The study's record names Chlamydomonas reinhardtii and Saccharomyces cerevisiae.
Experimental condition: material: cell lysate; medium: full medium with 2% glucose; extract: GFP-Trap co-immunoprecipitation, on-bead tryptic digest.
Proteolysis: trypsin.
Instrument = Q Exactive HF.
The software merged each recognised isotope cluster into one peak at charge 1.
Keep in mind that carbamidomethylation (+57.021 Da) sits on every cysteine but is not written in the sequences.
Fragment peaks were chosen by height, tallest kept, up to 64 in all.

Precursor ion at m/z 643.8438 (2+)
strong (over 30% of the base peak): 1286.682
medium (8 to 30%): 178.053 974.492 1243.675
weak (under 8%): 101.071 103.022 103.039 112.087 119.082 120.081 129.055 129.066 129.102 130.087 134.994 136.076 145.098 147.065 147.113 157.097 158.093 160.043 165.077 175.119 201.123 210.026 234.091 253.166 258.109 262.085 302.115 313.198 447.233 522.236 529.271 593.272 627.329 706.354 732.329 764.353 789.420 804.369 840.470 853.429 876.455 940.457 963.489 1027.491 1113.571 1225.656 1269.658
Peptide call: (+43.01)-LRPITSEQGSR, probability 85%; else something else, probability 15%
PTMs: carbamylation on the N-terminus; Formula: C52H91N19O19; Monoisotopic mass: 1285.6739 Da; Precursor mass error: -0.6 ppm; Cleavages seen: 5 of 10; Source protein: Cell division control protein 42 (CDC42, P19073); Residues: 134-144; Stretches of unproven order: P3-I4, T5-E7, Q8-S10
Peak identities: immonium Q = 101.071 | immonium R-NH3 = 112.087 | a1 = 129.102 | b1 = 157.097 | y1-NH3 = 158.093 | y1 = 175.119 | b2 = 313.198 | y4 = 447.233 | y7 = 764.353 | b7 = 840.470 | y9 = 974.492 | y10-NH3 = 1113.571 | parent = 1286.682